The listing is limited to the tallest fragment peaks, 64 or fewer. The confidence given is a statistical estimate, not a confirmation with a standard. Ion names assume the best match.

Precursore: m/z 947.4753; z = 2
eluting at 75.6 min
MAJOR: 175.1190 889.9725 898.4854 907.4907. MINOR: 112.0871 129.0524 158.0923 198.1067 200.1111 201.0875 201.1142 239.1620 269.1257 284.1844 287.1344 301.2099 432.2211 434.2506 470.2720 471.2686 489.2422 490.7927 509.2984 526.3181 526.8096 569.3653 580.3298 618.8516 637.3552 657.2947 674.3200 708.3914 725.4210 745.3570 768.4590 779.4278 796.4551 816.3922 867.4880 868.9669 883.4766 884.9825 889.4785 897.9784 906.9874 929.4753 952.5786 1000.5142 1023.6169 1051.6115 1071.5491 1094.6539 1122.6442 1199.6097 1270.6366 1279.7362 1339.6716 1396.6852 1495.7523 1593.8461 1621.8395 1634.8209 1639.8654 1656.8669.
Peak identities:
* 112.0871 = immonium R-NH3
* 158.0923 = y1-NH3
* 175.1190 = y1
* 201.0875 = AE internal
* 287.1344 = y2-NH3
* 301.2099 = b1
* 432.2211 = y4
* 489.2422 = y5
* 490.7927 = b10-H3PO4++
* 526.3181 = b4-H3PO4
* 618.8516 = b14-H3PO4++
* 657.2947 = y8-NH3
* 674.3200 = y8
* 725.4210 = b7-H3PO4
* 745.3570 = y9
* 796.4551 = b8-H3PO4
* 816.3922 = y10
* 867.4880 = b9-H3PO4
* 898.4854 = prec-H3PO4++
* 929.4753 = y11
* 1000.5142 = y12
* 1051.6115 = b11-H3PO4
* 1071.5491 = y13
* 1122.6442 = b12-H3PO4
* 1199.6097 = y15
* 1270.6366 = y16
* 1339.6716 = y17-H3PO4
* 1396.6852 = y18-H3PO4
* 1495.7523 = y19-H3PO4
* 1621.8395 = b19-H3PO4
Interpretation: (+144.10)-RVGS(+79.97)AGAAALAAGGAGGAER
Confidence in the match: 99%
Mods: an iTRAQ 4-plex tag on the N-terminus and phosphorylation on S4
Theoretical neutral mass: 1892.9340 Da
Matched intensity: 59%
Protein match: Cytoplasmic dynein 2 intermediate chain 2 (Dync2i2, Q5U4F6)
Position in protein: 12-31
Observed mass: 1892.936 Da
Residues the ladder does not order: V2-S4, G6-A7, G13-A15, G17-E19

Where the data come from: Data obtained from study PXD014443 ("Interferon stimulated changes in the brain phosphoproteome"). Taxonomy: Mus musculus. Experimental condition: material: primary astrocytes; extract: singly phosphorylated peptides; fraction: 2. The proteins underwent trypsin digestion. Acquisition was done on Q Exactive.